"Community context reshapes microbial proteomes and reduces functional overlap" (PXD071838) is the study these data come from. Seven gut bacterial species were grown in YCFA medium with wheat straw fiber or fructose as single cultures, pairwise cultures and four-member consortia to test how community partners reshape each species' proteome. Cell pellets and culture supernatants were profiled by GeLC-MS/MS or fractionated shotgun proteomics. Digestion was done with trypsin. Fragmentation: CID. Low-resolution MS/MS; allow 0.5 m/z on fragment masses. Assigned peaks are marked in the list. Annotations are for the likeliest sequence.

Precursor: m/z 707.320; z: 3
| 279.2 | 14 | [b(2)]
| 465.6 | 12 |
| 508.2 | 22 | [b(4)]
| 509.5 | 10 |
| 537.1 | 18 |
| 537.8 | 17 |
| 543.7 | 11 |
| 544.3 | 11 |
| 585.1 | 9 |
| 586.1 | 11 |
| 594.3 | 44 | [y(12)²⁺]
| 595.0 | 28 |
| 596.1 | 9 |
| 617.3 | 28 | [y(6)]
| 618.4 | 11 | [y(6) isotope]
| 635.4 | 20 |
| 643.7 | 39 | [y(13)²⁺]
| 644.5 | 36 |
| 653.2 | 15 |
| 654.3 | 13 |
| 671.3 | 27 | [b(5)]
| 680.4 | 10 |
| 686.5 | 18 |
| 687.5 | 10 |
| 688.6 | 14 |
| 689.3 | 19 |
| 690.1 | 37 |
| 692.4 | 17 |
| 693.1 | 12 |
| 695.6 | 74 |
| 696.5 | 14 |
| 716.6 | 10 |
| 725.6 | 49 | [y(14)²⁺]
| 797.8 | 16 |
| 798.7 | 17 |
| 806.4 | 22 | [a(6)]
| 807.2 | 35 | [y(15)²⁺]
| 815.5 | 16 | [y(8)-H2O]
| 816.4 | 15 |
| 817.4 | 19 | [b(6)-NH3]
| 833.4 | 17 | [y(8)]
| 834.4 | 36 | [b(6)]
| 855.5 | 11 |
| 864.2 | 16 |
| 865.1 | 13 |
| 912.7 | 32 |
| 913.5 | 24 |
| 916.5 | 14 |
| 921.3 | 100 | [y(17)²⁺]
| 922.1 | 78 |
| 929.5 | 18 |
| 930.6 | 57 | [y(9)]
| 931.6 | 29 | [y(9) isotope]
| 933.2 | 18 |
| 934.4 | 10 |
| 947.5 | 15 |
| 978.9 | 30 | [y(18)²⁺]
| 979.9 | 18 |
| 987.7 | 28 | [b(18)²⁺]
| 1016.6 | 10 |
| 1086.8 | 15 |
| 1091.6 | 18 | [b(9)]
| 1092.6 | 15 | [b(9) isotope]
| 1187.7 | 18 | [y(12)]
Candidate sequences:
* YDNDYYVTGVN(-nh3)ESNATALK	70%
* none of these	30%